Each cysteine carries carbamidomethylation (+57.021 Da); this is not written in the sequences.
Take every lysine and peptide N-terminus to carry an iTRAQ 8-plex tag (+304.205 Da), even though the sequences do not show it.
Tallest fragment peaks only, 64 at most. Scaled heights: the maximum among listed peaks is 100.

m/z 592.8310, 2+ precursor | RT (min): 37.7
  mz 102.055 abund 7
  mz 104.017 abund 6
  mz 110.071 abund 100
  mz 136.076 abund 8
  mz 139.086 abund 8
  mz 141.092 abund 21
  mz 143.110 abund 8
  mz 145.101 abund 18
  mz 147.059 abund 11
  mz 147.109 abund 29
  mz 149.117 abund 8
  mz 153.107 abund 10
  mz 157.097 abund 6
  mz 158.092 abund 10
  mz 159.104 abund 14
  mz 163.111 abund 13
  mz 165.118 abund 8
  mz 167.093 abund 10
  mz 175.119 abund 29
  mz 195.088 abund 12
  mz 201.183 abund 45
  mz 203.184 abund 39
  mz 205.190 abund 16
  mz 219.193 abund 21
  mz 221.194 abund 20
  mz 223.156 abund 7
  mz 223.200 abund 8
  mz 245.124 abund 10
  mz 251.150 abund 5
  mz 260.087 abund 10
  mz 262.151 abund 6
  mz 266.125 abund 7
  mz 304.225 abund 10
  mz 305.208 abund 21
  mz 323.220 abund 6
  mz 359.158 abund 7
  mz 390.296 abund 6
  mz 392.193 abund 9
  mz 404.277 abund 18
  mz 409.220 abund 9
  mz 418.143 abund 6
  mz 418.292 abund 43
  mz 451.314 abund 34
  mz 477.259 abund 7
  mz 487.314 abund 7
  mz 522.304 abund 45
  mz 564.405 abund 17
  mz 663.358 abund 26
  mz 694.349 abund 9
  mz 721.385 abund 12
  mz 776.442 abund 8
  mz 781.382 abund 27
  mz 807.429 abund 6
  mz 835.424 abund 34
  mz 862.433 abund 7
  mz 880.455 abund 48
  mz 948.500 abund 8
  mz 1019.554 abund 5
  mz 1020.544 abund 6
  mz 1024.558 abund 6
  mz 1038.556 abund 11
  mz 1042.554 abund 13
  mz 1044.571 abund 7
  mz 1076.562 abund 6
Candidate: VSGDIFSR - secure, 99%
Mods: only the fixed ones
Formula: C45[13C]7H85N14[15N]O16
Theoretical neutral mass: 1183.6504 Da
Error: -2.5 ppm
Bonds covered: 6 of 7
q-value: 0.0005
Order not shown by the fragments: G3-D4
Marked peaks:
175.12	y1
262.15	y2
409.22	y3
522.30	y4
694.35	y6
781.38	y7
404.28	b1
663.36	b4
776.44	b5
158.09	y1-NH3
245.12	y2-NH3
392.19	y3-NH3
260.09	internal-SGD

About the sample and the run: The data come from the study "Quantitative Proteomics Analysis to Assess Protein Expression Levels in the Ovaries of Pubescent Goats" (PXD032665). The analysed material came from Capra hircus. The sample: strain: Anhui white goat; material: ovary; itraq mix: prepubertal and pubertal ovaries. Protein cleavage by trypsin. The instrument in this experiment was Q Exactive HF.